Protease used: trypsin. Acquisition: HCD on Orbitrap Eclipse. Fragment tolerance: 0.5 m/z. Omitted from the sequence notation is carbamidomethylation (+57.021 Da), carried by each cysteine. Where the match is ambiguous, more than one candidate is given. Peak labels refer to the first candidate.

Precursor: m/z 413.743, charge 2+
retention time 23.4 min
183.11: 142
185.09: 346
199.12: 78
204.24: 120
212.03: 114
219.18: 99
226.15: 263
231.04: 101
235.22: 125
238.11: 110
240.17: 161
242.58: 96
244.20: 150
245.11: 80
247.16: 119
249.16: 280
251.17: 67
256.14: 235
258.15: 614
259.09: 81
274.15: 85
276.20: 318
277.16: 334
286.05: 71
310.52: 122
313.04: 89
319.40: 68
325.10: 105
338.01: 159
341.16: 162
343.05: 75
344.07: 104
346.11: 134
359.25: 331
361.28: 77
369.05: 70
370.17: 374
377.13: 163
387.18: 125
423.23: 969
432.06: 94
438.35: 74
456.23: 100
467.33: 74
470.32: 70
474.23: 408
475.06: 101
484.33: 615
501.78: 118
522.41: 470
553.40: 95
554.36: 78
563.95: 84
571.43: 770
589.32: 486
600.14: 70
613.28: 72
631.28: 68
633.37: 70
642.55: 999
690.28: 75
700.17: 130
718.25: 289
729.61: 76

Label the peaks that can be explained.
- y2 +VR, 274.15
- y3 +L, 387.18
- y4 +P, 484.33
- y5 +S, 571.43
- y6 +A, 642.55
- b2 +SP, 185.09
- b3 +A, 256.14
- b4 +S, 343.05
- y4-NH3, 467.33
- b3-H2O, 238.11
- b4-H2O, 325.10
- b6 or y5-H2O, 553.40

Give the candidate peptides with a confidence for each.
SPASPLVR 99%

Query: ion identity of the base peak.
The peak at m/z 642.55 is the ion y6, which here means the last 6 residues (ASPLVR), charge 1+.

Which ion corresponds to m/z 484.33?
m/z 484.33 is due to y4, that is, the last 4 residues (PLVR), charge 1+.